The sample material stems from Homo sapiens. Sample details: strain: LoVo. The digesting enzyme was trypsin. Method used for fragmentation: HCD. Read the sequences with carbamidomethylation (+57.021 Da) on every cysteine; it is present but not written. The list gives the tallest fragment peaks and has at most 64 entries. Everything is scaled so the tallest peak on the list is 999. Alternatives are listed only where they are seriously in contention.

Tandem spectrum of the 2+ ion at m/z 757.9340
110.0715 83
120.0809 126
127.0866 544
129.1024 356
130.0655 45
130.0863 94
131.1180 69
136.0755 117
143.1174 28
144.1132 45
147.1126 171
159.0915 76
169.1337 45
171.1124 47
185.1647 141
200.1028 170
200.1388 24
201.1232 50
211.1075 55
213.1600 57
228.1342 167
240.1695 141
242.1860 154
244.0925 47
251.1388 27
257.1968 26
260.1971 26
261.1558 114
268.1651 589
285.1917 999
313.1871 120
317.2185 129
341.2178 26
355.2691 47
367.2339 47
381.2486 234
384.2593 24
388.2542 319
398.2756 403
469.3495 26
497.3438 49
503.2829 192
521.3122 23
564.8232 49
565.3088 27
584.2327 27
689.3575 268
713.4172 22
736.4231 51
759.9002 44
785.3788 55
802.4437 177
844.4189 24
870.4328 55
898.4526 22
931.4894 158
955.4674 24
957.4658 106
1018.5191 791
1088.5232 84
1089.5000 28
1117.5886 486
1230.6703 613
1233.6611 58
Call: (+43.01)-LKLVSELWDAGIK - 0.98
Calculated monoisotopic mass: 1513.8504 Da | Share of listed intensity explained: 71% | Organism: Homo sapiens | Observed mass: 1513.853 Da | Residues the ladder does not order: L1-K2
Marked peaks: 129.1024 a1 | 130.0863 y1-NH3 | 143.1174 int GI-CO | 147.1126 y1 | 159.0915 immonium W | 171.1124 int GI | 185.1647 int LV-CO | 213.1600 int LV | 242.1860 y2-H2O | 244.0925 int DAG | 257.1968 a2 | 260.1971 y2 | 268.1651 b2-NH3 | 285.1917 b2 | 317.2185 y3 | 381.2486 b3-NH3 | 388.2542 y4 | 398.2756 b3 | 469.3495 a4 | 497.3438 b4 | 503.2829 y5 | 689.3575 y6 | 713.4172 b6 | 802.4437 y7 | 931.4894 y8 | 1018.5191 y9 | 1117.5886 y10 | 1230.6703 y11